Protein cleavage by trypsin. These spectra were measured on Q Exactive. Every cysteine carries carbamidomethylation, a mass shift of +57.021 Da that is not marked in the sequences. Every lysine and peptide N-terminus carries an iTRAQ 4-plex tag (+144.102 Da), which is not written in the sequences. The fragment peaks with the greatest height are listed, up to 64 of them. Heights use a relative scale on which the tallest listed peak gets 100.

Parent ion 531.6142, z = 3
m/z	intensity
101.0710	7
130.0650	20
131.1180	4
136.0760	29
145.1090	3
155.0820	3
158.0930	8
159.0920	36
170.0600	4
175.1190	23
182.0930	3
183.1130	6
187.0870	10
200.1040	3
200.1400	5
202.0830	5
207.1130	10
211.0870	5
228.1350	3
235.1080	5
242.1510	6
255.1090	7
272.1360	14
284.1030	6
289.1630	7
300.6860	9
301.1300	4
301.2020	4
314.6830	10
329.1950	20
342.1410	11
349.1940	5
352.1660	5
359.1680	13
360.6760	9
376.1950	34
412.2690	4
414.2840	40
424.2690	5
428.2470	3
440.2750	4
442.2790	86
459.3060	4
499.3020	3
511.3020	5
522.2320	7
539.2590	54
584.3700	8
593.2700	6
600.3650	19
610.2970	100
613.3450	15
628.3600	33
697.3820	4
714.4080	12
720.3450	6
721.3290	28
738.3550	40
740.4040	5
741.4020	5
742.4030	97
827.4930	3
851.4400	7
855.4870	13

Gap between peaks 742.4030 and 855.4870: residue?
A difference of 113.0840 is observed; it matches leucine or isoleucine (L/I), residue mass 113.0841.

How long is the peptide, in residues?
Number of residues: 12.

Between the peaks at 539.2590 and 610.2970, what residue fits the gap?
A difference of 71.0380 is observed; it matches alanine (A), residue mass 71.0371.

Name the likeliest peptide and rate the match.
PSLWNLQAYSNR
Probability correct: 0.99

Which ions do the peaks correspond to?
{"y1": 175.12, "y2": 289.16, "y3": 376.20, "y4": 539.26, "y5": 610.30, "y6": 738.36, "y7": 851.44, "b2": 329.20, "b3": 442.28, "b4": 628.36, "b5": 742.40, "b6": 855.49, "y1-NH3": 158.09, "y2-NH3": 272.14, "y3-NH3": 359.17, "y4-NH3": 522.23, "y5-NH3": 593.27, "y6-H2O": 720.35, "y6-NH3": 721.33, "y6-H2O++": 360.68, "b3-H2O": 424.27, "a2": 301.20, "a3": 414.28, "a4": 600.37, "a5": 714.41, "a6": 827.49, "internal QA": 200.10, "internal NL-CO": 200.14, "internal SN": 202.08, "internal AY-CO": 207.11, "internal NL": 228.14, "internal AY": 235.11, "internal LQ": 242.15, "internal WN": 301.13, "imm. Q": 101.07, "imm. Y": 136.08, "imm. W": 159.09, "cleaved tag": 145.11}

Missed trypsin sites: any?
Count: 0.

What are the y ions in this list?
y1, y2, y3, y4, y5, y6 and y7.